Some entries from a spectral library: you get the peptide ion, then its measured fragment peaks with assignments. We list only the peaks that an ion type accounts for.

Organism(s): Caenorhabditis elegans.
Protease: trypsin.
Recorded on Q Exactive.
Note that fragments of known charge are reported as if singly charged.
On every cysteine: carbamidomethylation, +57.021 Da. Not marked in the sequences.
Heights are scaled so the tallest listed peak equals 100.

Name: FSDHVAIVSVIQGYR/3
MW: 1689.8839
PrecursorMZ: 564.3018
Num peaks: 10
158.0922 19 y1-NH3
175.1190 100 y1
395.2028 38 y3
523.2587 61 y4
586.2622 15 b5
636.3484 64 y5
657.2996 29 b6
770.3809 46 b7
822.4478 23 y7
938.4713 16 b9-H2O
Assignment confidence: 99%

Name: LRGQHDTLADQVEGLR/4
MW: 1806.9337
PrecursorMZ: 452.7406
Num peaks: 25
158.0923 10 y1-NH3
159.0755 3 internal-AD-CO
175.1187 29 y1
187.0715 7 internal-AD
271.1743 3 y2-NH3
288.2021 2 y2
296.6663 3 b5 2+
345.2245 45 y3
438.2492 6 b4-NH3
455.2706 4 b4
456.2560 20 y4-H2O
457.2438 12 y4-NH3
474.2666 100 y4
545.2810 3 b15 3+
573.3341 14 y5
592.3259 3 b5
609.7988 3 b11-NH3 2+
707.3558 35 b6
790.3954 21 b7-H2O
808.4051 68 b7
893.4926 18 a8
921.4875 45 b8
992.5258 30 b9
1107.5543 76 b10
1235.6143 18 b11
Assignment confidence: 99%